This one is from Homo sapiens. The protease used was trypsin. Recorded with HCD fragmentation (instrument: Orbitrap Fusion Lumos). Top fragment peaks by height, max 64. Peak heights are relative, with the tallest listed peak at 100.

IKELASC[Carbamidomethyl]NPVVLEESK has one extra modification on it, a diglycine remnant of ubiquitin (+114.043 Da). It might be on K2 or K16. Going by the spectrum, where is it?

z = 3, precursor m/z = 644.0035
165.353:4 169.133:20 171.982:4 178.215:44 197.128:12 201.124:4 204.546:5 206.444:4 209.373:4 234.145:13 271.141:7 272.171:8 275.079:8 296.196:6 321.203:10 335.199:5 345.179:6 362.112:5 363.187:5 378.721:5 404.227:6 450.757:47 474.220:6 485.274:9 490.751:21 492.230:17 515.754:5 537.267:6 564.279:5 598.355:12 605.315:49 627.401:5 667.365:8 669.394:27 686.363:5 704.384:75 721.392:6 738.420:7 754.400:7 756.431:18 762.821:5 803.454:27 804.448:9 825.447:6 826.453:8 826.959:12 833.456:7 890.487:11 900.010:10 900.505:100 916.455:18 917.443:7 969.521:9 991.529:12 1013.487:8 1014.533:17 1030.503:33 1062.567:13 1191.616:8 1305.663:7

It is K2, and not K16, that fits y5 at 605.315, y6 at 704.384 and y8 at 900.505. The modification is placed on K2, which gives IK[GG]ELASC[Carbamidomethyl]NPVVLEESK.

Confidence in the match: 99%
Marked peaks:
900.51,y8
704.38,y6
605.32,y5
450.76,y8^2
1030.50,b8
669.39,b5
803.45,y7
169.13,int(PV-CO)
916.46,b7
756.43,b6
492.23,y4
234.15,y2
197.13,int(PV)
598.36,b4
485.27,b3
667.37,int(PVVLEE)
275.08,int(C[Carbamidomethyl]N)
738.42,b6-H2O
474.22,y4-H2O
296.20,int(PVV)
345.18,y3-H2O
335.20,b5^2
362.11,int(SC[Carbamidomethyl]N)
378.72,b6^2
363.19,y3
564.28,b9^2
515.75,b8^2